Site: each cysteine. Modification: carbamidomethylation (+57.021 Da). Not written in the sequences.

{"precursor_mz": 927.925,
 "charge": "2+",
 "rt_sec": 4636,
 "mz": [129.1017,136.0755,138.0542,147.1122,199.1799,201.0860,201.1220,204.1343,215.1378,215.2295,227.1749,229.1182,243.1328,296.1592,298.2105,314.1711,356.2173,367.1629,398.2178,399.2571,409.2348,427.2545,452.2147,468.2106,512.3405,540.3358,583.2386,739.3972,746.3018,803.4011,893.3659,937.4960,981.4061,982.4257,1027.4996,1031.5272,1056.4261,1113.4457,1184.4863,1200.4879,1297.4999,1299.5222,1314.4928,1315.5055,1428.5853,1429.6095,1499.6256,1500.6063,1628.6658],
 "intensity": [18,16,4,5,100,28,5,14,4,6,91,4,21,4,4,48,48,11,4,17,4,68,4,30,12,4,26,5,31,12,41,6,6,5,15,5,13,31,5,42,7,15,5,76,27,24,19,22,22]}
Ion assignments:
- y1, 147.1122
- y2, 204.1343
- y3, 367.1629
- y4, 468.2106
- y5, 583.2386
- y6, 746.3018
- y7, 893.3659
- y8, 1056.4261
- y9, 1113.4457
- y10, 1200.4879
- y11, 1315.5055
- y12, 1428.5853
- y13, 1499.6256
- y14, 1628.6658
- b2, 227.1749
- b3, 356.2173
- b4, 427.2545
- b5, 540.3358
- y1-H2O, 129.1017
- y11-H2O, 1297.4999
- a2, 199.1799
- a4, 399.2571
- a5, 512.3405
- internal-EA, 201.0860
- internal-ID-CO, 201.1220
- internal-LE-CO, 215.1378
- internal-ID, 229.1182
- internal-LE, 243.1328
- internal-LEA-H2O, 296.1592
- internal-LEA, 314.1711
- Imm-Y, 136.0755
Call: ILEAIDSGYFYDTM(+31.99)GK
P(correct): 0.90
Calculated mass: 1853.8393 Da
Share of listed intensity explained: 85%
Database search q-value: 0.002
Precursor neutral mass: 1853.835 Da
Residues the ladder does not order: none

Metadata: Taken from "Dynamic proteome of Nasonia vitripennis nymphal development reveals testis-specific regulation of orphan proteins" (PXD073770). Sample organism: Nasonia vitripennis. The protease used was trypsin. Acquired on Q Exactive HF.